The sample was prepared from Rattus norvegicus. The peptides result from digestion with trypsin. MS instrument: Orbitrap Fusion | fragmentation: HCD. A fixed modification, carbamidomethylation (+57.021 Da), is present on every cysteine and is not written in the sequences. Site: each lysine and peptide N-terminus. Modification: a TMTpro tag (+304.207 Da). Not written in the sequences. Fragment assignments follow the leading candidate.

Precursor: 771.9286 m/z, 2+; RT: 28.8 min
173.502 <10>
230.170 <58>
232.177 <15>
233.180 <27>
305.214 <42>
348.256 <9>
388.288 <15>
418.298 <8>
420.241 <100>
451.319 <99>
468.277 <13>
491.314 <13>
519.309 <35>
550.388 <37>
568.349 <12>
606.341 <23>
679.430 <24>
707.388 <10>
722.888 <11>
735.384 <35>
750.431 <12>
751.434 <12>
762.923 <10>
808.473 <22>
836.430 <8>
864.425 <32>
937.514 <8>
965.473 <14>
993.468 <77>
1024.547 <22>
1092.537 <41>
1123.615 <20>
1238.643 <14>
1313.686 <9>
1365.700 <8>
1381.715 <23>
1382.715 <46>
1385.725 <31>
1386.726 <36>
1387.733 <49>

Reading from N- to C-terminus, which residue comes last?
It is lysine (K).

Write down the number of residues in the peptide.
Residue count: 8.

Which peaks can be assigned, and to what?
y1 +K 451.319
y2 +V 550.388
y3 +E 679.430
y4 +E 808.473
y5 +E 937.514
y6 +S 1024.547
y7 +V 1123.615
b1 +D 420.241
b2 +V 519.309
b3 +S 606.341
b4 +E 735.384
b5 +E 864.425
b6 +E 993.468
b7 +V 1092.537
a2 491.314
a4 707.388
a5 836.430
a6 965.473
prec-18^2+ 762.923
tag ion 305.214

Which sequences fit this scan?
DVSEEEVK (0.99)

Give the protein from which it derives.
Peroxisomal ATPase PEX1 (Pex1, D3ZZB2), residues 455 to 462.

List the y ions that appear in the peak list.
y1, y2, y3, y4, y5, y6 and y7.

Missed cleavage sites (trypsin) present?
No missed cleavages.

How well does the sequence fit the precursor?
Using the theoretical m/z of 771.9290, one obtains an error of -0.5 ppm.